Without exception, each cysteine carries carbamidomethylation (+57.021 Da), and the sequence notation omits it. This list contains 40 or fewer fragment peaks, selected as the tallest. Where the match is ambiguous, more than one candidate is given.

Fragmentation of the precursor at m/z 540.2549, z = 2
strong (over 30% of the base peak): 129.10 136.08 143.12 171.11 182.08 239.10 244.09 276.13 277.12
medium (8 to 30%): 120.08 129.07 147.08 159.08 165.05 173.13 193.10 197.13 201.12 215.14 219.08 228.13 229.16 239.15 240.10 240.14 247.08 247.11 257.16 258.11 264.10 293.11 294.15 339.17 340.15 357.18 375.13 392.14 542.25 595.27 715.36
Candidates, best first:
1. AGVEQGPTTGY - 0.99
Modifications: none
Monoisotopic mass: 1078.4931 Da
Intensity explained: 27%
Cleavages seen: 8 of 10
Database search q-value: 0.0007
Source protein: Trifunctional enzyme subunit alpha, mitochondrial (hadhab, A3KMH5)
Location: 310-320
Taxon: Danio rerio
Measured neutral mass: 1078.495 Da
Peptide ends: one end was not made by the enzyme
Stretches of unproven order: A1-G2, P7-T8
Peak annotations: 129.07 b2; 136.08 Y immonium; 182.08 y1; 228.13 b3; 239.10 y2; 339.17 b4-H2O; 340.15 y3; 357.18 b4; 542.25 b6; 595.27 y6

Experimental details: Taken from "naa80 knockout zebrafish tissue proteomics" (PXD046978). Sample: Danio rerio. Recorded for this sample: material: gut; genotype: wild type. Proteins were digested with trypsin. MS/MS on Orbitrap Exploris 480, fragmentation by HCD.